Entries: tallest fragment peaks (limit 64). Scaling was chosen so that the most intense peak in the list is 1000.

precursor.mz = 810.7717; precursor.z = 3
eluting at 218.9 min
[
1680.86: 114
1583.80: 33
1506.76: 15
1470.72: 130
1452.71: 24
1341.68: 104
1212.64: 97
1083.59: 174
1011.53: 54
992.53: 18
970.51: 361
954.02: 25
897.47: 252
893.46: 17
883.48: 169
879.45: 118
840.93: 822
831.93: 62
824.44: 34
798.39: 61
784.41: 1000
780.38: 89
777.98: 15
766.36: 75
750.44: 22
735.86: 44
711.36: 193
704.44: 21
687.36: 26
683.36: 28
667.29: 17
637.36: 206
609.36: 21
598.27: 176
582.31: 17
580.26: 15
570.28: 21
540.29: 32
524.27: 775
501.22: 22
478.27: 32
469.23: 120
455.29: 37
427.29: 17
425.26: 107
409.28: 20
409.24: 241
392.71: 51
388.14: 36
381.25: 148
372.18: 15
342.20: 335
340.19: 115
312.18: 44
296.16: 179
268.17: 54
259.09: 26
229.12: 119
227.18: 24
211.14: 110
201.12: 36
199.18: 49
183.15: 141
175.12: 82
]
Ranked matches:
#1 (pyro)-QALLDLIPIEEELSVPFDLHR	99%
Formula: C112H176N26O34
Precursor mass error: +3.7 ppm
Cleavages seen: 18 of 20
From protein: Drosophila dodeca-satellite protein 1 (Dp1, Q9U982)
Species: Drosophila melanogaster
Neutral mass: 2429.293 Da
Order taken from the database: Q1-L3
Labelled peaks: y1 175.12, y2 312.18, y3 425.26, y4 540.29, y5 687.36, y6 784.41, y6^2 392.71, y7 883.48, y8 970.51, y9 1083.59, y10 1212.64, y11 1341.68, y12 1470.72, y12^2 735.86, y13 1583.80, y14 1680.86, y14^2 840.93, y15^2 897.47, y16^2 954.02, y17^2 1011.53, b3 296.16, b4 409.24, b5 524.27, b6 637.36, b7 750.44, y12-H2O 1452.71, y14-H2O^2 831.93, a3 268.17, a4 381.25, a6 609.36, internal-IP-CO 183.15, internal-LL-CO 199.18, internal-LS 201.12, internal-IP 211.14, internal-LL 227.18, internal-LD 229.12, internal-EE 259.09, internal-PIE 340.19, internal-LLD 342.20, internal-IEE 372.18, internal-EEE 388.14, internal-LLDL 455.29, internal-PIEE 469.23, internal-IEEE 501.22, internal-PIEEE 598.27, internal-PIEEEL 711.36

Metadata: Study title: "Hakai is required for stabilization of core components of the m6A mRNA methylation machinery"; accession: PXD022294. The sample analysed here came from Drosophila melanogaster. Experimental condition: strain: S2R+; material: cells; genotype: control knockdown (lacZ dsRNA). The peptides come from proteins digested with trypsin. Setup: Q Exactive Plus, HCD.